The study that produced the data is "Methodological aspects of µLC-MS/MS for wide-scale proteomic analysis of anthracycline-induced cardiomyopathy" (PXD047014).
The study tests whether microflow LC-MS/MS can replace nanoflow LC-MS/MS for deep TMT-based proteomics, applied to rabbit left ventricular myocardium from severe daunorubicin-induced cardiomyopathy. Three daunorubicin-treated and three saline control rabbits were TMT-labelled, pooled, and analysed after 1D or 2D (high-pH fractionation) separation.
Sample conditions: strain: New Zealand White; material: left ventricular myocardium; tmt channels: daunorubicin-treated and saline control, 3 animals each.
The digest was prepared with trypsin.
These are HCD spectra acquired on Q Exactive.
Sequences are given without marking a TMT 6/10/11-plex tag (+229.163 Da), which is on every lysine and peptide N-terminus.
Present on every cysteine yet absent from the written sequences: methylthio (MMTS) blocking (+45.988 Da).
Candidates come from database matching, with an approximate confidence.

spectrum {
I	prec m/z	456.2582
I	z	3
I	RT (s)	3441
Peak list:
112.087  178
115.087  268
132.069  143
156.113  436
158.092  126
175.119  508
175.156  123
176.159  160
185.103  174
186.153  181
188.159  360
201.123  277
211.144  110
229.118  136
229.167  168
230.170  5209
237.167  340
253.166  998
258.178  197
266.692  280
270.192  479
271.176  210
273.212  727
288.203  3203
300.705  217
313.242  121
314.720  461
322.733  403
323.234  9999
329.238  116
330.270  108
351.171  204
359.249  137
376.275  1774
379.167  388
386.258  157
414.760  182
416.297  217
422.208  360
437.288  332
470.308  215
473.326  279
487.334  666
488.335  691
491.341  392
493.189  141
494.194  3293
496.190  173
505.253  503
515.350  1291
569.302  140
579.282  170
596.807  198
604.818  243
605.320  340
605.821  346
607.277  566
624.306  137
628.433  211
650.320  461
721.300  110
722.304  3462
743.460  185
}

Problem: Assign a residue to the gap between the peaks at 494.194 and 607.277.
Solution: With a residue mass of 113.084, leucine or isoleucine (L/I) matches the gap of 113.083.

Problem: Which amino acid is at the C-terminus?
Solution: Lysine, i.e. K.

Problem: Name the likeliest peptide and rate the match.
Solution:
  CDIDIRK	98%

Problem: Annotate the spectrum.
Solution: 376.275 y1; 266.692 y2++; 323.234 y3++; 437.288 y5++; 379.167 b1; 494.194 b2; 607.277 b3; 722.304 b4; 359.249 y1-NH3; 515.350 y2-NH3; 258.178 y2-NH3++; 628.433 y3-NH3; 314.720 y3-NH3++; 743.460 y4-NH3; 351.171 a1; 579.282 a3; 201.123 int DI-CO; 229.118 int DI; 270.192 int IR; 112.087 immonium R-NH3; 230.170 intact tag

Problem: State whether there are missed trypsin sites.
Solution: Total missed: 1 (after R6).

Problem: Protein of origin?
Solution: Actin, alpha skeletal muscle (ACTA1, P68135), residues 287 to 293; it is shared, with other genes numbering 3.

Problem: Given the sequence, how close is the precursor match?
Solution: Taking 456.2578 as the calculated m/z, the error equals +1.0 ppm.